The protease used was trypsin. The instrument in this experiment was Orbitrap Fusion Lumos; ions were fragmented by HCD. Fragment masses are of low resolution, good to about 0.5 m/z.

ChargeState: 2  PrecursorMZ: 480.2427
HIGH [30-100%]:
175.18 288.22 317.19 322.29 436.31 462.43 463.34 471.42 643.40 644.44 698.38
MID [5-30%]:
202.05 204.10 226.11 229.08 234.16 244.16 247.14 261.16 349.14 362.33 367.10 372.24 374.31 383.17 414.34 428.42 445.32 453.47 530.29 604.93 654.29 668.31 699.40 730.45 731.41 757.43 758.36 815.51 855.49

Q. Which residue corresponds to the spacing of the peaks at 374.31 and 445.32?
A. The interval measures 71.01 and matches alanine (A), residue mass 71.04.

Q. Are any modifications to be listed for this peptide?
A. None.

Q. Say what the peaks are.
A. 202.05 b3, 244.16 y2-NH3, 261.16 y2, 317.19 b4, 322.29 y6(2+), 374.31 y3, 414.34 b5, 445.32 y4, 471.42 parent-H2O(2+), 643.40 y6, 644.44 y6 13C, 815.51 y8, 855.49 y9-NH3

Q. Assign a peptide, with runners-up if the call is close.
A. SGGDPTALNK
Match probability: 99%

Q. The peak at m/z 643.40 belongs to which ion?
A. Identity of m/z 643.40: y6 - the last 6 residues (PTALNK), charge 1+.

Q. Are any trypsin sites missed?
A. Zero.

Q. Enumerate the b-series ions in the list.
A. b3, b4 and b5.

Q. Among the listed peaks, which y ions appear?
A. y2, y3, y4, y6 and y8.